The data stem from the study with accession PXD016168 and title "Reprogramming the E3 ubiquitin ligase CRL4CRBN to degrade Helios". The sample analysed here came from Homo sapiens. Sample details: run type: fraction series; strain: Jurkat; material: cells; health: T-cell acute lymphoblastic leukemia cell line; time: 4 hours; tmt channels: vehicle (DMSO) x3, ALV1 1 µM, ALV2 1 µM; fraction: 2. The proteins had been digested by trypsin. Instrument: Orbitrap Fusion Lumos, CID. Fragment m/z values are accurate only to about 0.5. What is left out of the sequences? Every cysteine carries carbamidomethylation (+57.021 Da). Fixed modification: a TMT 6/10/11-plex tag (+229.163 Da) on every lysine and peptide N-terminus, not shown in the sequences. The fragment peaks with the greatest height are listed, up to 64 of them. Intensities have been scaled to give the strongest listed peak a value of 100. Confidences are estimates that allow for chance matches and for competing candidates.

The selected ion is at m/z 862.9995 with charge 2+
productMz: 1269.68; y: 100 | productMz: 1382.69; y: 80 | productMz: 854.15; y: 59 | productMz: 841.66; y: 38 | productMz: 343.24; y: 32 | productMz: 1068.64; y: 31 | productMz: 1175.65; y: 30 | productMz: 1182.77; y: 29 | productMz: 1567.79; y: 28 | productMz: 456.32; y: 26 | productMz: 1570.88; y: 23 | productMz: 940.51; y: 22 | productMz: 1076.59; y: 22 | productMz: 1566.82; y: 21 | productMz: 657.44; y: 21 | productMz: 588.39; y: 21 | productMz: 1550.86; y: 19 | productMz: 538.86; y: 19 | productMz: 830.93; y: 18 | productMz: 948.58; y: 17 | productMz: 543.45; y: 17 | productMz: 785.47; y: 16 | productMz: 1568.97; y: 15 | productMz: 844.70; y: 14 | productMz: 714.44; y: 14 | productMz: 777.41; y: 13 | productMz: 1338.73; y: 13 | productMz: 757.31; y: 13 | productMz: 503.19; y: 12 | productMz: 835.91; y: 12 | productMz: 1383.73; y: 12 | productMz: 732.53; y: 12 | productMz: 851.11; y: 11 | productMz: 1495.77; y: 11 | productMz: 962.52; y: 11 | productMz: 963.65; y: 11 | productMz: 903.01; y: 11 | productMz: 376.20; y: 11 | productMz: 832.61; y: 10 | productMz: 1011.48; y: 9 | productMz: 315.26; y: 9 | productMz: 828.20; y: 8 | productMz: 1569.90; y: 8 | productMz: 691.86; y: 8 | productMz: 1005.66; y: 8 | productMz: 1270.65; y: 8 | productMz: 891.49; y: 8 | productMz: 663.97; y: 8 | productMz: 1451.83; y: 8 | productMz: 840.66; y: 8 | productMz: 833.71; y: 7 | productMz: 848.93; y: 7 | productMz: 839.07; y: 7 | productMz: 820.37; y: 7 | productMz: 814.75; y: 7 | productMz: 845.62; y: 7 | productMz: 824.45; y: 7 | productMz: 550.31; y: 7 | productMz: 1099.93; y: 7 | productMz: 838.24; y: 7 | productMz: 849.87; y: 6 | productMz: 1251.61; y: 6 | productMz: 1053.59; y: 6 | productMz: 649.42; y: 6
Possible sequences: {"LISNGAYGAVYLVR": 0.99}
Mods: only the fixed ones
Elemental formula: C77[13C]4H130N19[15N]O21
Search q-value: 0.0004
Residues whose order the peaks leave open: none
Labelled peaks: 550.31 = y4, 649.42 = y5, 777.41 = y7, 940.51 = y8, 1011.48 = y9, 1068.64 = y10, 1182.77 = y11, 1269.68 = y12, 1382.69 = y13, 691.86 = y13^2, 343.24 = b1, 456.32 = b2, 543.45 = b3, 657.44 = b4, 714.44 = b5, 785.47 = b6, 948.58 = b7, 1005.66 = b8, 1076.59 = b9, 1175.65 = b10, 1338.73 = b11, 1451.83 = b12, 1550.86 = b13, 1251.61 = y12-H2O, 315.26 = a1, 854.15 = p-H2O^2, 1270.65 = y12 13C, 1383.73 = y13 13C